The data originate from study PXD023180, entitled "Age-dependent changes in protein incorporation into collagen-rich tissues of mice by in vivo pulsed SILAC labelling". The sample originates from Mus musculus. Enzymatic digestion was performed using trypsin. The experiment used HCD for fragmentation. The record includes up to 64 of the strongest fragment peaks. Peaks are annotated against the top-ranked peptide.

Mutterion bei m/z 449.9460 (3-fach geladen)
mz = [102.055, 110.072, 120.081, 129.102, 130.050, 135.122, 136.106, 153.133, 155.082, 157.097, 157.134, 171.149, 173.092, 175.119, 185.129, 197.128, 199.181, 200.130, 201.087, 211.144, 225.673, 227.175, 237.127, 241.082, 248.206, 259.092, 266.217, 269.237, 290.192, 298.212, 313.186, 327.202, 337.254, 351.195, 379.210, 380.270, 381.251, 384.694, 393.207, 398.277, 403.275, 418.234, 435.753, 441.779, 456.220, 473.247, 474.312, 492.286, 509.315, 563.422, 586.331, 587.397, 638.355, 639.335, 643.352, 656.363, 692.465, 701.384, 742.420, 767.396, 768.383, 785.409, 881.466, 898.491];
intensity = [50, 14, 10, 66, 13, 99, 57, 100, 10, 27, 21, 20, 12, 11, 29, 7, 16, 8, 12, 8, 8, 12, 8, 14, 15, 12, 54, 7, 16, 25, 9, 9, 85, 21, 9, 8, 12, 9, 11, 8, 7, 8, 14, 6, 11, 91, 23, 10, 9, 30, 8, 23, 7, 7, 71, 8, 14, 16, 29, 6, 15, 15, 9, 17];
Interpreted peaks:
y1 153.133
b2++ 135.122
y3 337.254
y1-NH3 136.106
y2 266.217
E immonium 102.055
y5 563.422
IA internal 185.129
LIA internal 298.212
IA-CO internal 157.134
b7 898.491
LI-CO internal 199.181
b6 785.409
b6-NH3 768.383
y2-H2O 248.206
EE-H2O internal 241.082
y6 692.465
LI internal 227.175
b3-NH3 381.251
EE internal 259.092
b6++ 393.207
b7-NH3 881.466
b6-NH3++ 384.694
b4-H2O 509.315
y4++ 225.673
b3 398.277
b5 656.363
b3-H2O 380.270
b5-NH3 639.335
b5-H2O 638.355
b2 269.237
b6-H2O 767.396
Putative IDs:
1) K[Label:13C(6)]K[Label:13C(6)]EEEELIALK[Label:13C(6)]: near certain, 99%
Modified residues: a heavy SILAC label on K1, a heavy SILAC label on K2 and a heavy SILAC label on K11
Elemental formula: C41[13C]18H104N14O20
Mass error: +0.5 ppm
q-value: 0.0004
Order not shown by the fragments: none